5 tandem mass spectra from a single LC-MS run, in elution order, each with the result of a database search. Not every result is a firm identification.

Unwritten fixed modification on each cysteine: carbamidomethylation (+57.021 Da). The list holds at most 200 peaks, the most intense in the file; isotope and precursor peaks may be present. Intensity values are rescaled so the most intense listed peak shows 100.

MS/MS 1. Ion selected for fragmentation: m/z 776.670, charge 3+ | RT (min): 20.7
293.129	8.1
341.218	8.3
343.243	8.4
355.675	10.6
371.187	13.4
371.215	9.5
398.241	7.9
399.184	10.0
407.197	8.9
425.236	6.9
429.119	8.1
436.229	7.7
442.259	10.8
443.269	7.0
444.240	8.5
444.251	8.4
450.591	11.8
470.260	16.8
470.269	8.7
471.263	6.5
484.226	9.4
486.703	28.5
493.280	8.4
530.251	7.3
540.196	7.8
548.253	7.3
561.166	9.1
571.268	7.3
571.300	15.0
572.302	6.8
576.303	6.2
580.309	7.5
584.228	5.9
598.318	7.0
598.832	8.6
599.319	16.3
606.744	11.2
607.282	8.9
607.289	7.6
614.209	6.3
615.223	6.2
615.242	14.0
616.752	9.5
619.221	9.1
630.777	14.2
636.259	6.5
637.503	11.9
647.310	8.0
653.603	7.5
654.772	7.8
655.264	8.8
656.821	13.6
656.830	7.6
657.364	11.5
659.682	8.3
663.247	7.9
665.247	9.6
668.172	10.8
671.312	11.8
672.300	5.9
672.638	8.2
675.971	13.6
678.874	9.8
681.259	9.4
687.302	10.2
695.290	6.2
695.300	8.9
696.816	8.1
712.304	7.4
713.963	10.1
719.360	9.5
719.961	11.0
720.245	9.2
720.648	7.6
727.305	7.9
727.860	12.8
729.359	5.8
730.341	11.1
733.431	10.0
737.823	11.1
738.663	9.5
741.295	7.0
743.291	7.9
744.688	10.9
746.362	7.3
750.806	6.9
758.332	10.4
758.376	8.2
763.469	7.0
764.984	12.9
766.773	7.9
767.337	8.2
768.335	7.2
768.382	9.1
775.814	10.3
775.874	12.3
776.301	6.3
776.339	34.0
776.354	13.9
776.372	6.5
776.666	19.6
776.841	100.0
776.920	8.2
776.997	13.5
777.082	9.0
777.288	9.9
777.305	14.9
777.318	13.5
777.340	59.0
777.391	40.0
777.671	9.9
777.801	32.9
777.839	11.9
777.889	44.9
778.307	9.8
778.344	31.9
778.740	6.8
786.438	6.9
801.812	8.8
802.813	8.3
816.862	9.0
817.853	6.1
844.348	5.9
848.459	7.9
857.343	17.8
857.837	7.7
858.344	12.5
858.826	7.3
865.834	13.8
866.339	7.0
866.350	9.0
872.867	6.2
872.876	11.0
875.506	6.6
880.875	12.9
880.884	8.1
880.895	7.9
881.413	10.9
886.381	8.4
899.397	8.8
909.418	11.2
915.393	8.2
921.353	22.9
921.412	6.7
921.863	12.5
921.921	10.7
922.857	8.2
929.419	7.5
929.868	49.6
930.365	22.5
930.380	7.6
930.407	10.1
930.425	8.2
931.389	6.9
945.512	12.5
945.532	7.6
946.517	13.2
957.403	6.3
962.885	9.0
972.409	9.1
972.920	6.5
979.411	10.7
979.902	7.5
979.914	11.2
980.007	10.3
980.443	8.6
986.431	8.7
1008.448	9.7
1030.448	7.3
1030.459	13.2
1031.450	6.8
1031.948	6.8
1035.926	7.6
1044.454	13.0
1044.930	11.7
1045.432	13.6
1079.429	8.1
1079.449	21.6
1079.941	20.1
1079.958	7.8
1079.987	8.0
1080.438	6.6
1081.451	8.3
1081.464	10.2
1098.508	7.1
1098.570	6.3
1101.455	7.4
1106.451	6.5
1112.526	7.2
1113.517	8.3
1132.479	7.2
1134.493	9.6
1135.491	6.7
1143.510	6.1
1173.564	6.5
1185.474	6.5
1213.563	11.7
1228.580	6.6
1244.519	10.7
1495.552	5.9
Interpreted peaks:
371.187	b4
443.269	y4-H2O
444.240	y4-NH3
470.260	b5
471.263	b5 iso1
486.703	y9^2
576.303	y5
580.309	b6-H2O
598.318	b6
606.744	y11-H2O^2
695.300	y14-H3PO4^2
719.961	y20^3
743.291	y6
746.362	y7-H3PO4
776.666	precursor^3
776.997	precursor^3 iso1
801.812	y15^2
816.862	y16-H3PO4^2
844.348	y7
857.343	y16-NH3^2
857.837	y16-NH3^2 iso1
858.344	y16-NH3^2 iso2
865.834	y16^2
866.339	y16^2 iso1
880.884	y17-H3PO4^2
881.413	b9-NH3
915.393	y8
921.353	y17-NH3^2
929.868	y17^2
930.365	y17^2 iso1
930.425	y18-H3PO4^2
972.409	y9
979.411	y18^2
979.914	y18^2 iso1
1030.459	y20-H3PO4^2
1079.449	y20^2
1079.958	y20^2 iso1
1081.464	b11-NH3
1098.508	b11
1101.455	y10
Ranking:
#1 GLAEVQQDGEAEEGATS[+79.9663]DGEKK (70%)
#2 GLAEVQQDGEAEEGAT[+79.9663]SDGEKK (20%)

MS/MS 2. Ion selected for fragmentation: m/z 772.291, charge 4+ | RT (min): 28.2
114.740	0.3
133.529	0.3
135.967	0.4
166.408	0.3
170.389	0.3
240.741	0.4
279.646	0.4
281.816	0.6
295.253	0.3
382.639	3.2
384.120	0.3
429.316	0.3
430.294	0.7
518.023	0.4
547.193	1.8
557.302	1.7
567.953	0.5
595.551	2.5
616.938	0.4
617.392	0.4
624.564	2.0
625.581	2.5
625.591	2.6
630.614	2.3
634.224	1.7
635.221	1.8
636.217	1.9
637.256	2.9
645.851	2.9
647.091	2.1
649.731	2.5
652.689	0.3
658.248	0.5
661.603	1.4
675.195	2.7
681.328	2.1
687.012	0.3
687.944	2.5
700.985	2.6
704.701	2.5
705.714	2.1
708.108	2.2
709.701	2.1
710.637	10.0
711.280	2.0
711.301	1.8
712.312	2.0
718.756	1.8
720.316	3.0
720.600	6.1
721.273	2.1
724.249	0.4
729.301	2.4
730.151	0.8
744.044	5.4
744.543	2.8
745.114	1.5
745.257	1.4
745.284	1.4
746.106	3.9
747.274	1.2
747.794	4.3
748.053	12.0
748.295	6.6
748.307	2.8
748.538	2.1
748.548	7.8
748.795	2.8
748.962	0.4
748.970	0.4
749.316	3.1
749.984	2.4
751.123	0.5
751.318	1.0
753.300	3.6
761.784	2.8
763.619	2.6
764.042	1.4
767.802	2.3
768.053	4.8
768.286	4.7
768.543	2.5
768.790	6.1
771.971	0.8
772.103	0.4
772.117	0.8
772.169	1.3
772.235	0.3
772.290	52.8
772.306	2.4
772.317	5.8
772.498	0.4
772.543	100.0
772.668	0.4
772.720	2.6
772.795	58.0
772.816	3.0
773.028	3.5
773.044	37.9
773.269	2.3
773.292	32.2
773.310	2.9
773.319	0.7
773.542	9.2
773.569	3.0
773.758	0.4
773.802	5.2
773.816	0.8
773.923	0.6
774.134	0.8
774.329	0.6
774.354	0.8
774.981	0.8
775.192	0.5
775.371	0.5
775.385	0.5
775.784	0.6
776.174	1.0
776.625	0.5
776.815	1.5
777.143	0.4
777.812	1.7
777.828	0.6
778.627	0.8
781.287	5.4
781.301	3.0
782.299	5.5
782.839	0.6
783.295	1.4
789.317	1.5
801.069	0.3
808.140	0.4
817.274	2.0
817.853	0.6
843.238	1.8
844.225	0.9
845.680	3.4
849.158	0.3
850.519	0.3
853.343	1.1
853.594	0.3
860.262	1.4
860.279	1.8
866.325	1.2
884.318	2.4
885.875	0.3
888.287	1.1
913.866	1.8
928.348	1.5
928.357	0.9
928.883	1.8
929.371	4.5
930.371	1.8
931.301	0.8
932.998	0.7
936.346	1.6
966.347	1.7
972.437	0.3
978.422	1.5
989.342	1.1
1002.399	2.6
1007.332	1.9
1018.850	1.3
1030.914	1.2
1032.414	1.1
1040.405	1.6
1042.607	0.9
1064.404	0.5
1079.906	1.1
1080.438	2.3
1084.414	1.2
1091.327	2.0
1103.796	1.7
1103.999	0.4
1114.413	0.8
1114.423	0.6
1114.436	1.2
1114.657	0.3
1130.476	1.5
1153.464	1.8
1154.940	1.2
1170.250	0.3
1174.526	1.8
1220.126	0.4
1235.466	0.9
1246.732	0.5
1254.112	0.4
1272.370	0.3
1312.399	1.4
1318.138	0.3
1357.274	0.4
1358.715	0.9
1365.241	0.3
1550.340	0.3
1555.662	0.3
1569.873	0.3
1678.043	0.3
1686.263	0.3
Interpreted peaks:
382.639	b6-NH3^2
547.193	b4
595.551	y12^3
624.564	y13^3
634.224	b5
658.248	y14^3
711.280	b12-H2O^2
745.257	y5-H3PO4
747.794	precursor-H3PO4^4
753.300	a6
767.802	precursor-H2O^4
768.053	precursor-H2O^4 iso1
768.790	b13-NH3^2
772.290	precursor^4
781.287	b6
843.238	y5
860.279	y6-H3PO4
884.318	y12-NH3^2
928.348	b21^3
928.357	b7
936.346	y13^2
1002.399	y15-H3PO4^2
1007.332	y7-H3PO4
1030.914	y16-H3PO4^2
1079.906	y16^2
1114.436	b9
Ranking:
#1 CRDDSFFGETSHNYHKFDS[+79.9663]EY[+79.9663]ER (65%)
#2 CRDDSFFGETSHNY[+79.9663]HKFDSEY[+79.9663]ER (20%)
#3 CRDDSFFGETS[+79.9663]HNYHKFDSEY[+79.9663]ER (10%)

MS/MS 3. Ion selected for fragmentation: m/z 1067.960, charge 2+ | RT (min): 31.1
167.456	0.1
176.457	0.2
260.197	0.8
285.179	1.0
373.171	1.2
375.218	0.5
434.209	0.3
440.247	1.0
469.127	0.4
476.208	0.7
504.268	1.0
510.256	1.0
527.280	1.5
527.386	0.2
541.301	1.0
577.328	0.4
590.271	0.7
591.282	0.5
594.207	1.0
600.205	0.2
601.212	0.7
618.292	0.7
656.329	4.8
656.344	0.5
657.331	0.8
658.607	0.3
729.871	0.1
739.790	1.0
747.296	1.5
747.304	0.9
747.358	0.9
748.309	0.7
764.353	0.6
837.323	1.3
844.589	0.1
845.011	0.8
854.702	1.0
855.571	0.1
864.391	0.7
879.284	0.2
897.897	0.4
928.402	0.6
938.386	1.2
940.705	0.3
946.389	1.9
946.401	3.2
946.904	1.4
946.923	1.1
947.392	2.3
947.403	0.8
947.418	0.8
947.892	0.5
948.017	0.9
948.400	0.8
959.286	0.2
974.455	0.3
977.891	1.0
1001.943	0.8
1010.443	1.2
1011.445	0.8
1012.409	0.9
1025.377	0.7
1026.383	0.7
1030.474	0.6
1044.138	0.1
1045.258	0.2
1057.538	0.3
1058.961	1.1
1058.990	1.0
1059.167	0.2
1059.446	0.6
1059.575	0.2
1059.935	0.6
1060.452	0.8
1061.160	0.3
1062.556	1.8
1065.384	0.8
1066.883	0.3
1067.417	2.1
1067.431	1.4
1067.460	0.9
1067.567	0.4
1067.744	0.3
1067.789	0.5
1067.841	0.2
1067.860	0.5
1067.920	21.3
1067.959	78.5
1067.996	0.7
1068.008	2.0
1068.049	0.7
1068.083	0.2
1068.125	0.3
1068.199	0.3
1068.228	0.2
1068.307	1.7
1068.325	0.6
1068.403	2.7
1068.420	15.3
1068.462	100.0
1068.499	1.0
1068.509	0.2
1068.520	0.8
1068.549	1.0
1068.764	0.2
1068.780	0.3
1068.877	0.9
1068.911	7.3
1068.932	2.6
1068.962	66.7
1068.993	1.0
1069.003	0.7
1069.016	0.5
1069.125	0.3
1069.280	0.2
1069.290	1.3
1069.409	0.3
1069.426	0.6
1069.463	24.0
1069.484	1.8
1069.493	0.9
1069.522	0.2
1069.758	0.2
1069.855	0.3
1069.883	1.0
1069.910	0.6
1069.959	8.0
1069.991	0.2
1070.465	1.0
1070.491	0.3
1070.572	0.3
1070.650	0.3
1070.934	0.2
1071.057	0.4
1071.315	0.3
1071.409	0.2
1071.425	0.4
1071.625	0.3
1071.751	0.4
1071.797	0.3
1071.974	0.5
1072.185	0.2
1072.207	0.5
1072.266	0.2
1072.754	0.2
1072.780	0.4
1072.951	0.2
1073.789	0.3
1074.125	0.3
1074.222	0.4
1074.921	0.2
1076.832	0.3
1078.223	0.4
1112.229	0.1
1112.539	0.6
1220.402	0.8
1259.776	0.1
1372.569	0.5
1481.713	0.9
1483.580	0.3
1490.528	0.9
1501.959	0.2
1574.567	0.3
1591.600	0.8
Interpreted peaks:
260.197	y2
375.218	y3
504.268	y4
510.256	b5-NH3
527.280	b5
656.329	b6
657.331	b6 iso1
747.296	y5
946.401	y15^2
946.904	y15^2 iso1
947.403	y15^2 iso2
1001.943	y16-NH3^2
1010.443	y16^2
1025.377	y7
1026.383	y7 iso1
1058.961	precursor-H2O^2
1059.446	precursor-NH3^2
1067.959	precursor^2
1591.600	y12-NH3
Ranking:
#1 DKPSVEPVEEYDY[+79.9663]EDLK (90%)
#2 DKPSVEPVEEY[+79.9663]DYEDLK (5%)
PTMs: phosphorylation on Y13; Molecular formula: C91H136N19O38P; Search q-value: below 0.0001; Residues the ladder does not order: P3-V5, P7-E10, Y11-D12, L16-K17

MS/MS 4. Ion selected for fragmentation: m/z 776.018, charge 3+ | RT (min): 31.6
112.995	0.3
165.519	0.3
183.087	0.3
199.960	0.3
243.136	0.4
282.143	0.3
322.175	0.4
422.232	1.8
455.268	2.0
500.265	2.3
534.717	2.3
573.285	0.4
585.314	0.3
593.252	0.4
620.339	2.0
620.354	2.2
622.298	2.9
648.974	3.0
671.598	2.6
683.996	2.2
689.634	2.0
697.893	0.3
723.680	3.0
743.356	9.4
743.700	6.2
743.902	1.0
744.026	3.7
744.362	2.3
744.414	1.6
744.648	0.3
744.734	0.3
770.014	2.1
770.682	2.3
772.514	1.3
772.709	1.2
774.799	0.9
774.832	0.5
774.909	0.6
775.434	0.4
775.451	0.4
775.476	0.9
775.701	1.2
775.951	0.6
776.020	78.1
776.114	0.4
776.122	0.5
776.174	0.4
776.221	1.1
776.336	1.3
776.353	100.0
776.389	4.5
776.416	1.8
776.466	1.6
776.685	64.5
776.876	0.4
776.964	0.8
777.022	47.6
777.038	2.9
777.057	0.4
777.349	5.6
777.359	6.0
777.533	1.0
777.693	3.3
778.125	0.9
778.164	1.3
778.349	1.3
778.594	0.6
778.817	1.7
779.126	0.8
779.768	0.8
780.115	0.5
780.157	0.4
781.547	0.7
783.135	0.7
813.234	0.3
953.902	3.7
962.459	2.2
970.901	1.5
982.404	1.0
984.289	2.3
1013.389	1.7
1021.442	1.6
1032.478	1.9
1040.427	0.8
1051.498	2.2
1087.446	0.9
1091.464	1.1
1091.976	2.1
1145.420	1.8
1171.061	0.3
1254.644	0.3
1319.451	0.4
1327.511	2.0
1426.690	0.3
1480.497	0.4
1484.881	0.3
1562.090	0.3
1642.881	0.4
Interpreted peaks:
455.268	b4-H3PO4
500.265	y8^2
620.339	y5
622.298	y10^2
743.356	precursor-H3PO4^3
770.014	precursor-H2O^3
953.902	b16^2
970.901	y16^2
982.404	b8
1021.442	y17^2
1327.511	b11
Ranking:
#1 RKTS[+79.9663]DANETEDHLESLICK (70%)
#2 RKT[+79.9663]SDANETEDHLESLICK (10%)
#3 RKTSDANET[+79.9663]EDHLESLICK (5%)

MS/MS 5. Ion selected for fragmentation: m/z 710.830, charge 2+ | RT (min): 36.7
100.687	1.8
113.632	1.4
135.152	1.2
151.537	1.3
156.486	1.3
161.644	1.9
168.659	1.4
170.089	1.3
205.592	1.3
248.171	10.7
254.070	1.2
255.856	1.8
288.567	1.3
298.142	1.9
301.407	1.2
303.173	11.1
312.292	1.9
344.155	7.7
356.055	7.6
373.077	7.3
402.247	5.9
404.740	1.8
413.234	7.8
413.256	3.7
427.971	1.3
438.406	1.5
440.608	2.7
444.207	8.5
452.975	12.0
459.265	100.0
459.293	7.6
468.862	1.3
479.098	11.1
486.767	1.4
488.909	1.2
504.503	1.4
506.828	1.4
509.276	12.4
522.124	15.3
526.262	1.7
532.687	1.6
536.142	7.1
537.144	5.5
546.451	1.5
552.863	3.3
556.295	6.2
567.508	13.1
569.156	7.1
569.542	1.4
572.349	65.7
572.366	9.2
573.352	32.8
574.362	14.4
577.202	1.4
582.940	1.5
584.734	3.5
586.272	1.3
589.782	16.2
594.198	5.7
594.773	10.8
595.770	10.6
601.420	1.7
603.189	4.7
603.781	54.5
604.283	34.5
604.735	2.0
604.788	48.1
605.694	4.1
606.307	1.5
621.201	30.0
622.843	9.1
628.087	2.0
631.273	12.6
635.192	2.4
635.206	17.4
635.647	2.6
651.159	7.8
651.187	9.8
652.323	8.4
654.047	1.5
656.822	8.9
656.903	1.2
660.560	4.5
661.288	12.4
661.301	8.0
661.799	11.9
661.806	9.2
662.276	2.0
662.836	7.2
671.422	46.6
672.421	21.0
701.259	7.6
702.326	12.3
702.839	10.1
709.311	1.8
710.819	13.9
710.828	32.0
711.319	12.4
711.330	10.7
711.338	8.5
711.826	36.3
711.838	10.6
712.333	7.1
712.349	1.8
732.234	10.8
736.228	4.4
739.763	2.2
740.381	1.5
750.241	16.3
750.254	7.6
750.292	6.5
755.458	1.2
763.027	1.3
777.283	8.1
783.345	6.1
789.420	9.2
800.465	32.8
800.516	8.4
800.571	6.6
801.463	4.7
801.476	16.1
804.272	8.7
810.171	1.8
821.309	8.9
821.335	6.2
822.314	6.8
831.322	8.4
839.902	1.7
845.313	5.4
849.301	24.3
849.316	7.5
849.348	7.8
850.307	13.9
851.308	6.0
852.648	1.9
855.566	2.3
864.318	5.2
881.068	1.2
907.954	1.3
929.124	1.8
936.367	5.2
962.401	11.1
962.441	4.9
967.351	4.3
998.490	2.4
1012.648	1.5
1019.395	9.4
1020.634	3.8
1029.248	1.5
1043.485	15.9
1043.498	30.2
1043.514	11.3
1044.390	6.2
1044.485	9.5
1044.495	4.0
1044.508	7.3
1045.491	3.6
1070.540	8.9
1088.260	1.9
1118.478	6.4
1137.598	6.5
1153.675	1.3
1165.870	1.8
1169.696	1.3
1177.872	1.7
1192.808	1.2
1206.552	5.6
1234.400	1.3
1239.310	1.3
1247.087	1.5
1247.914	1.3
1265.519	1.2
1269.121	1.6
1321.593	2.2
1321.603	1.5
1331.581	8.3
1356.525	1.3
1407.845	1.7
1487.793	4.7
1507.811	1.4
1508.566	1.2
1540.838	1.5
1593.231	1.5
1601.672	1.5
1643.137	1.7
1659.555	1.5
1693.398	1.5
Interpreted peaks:
303.173	y2
373.077	int Y[+79.9663]E
402.247	y3
459.265	y4
536.142	int YY[+79.9663]E
572.349	y5
573.352	y5 iso1
594.773	y9-H2O^2
603.189	b4-H2O
603.781	y9^2
604.283	y9^2 iso1
604.788	y9^2 iso2
621.201	b4
661.301	y10^2
661.799	y10^2 iso1
661.806	y10^2 iso1
671.422	y6
672.421	y6 iso1
702.326	precursor-NH3^2
710.828	precursor^2
711.330	precursor^2 iso1
711.838	precursor^2 iso2
712.333	precursor^2 iso3
732.234	b5-H2O
750.241	b5
800.465	y7
801.463	y7 iso1
821.309	a6
822.314	a6 iso1
849.301	b6
850.307	b6 iso1
851.308	b6 iso2
962.401	b7
1019.395	b8
1043.498	y8
1118.478	b9
1206.552	y9
1321.593	y10
Ranking:
#1 VDYY[+79.9663]EVLGVQR (99%)
PTMs: phosphorylation on Y4; Molecular formula: C61H94N15O22P; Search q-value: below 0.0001; Residues the ladder does not order: Q10-R11

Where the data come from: The sample derives from Homo sapiens. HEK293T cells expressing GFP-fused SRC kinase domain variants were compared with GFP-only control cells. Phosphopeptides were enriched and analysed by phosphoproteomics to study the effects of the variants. Sample conditions: strain: HEK293T; material: cell lysate; extract: TiO2 phosphopeptide enrichment. Digestion was done with trypsin.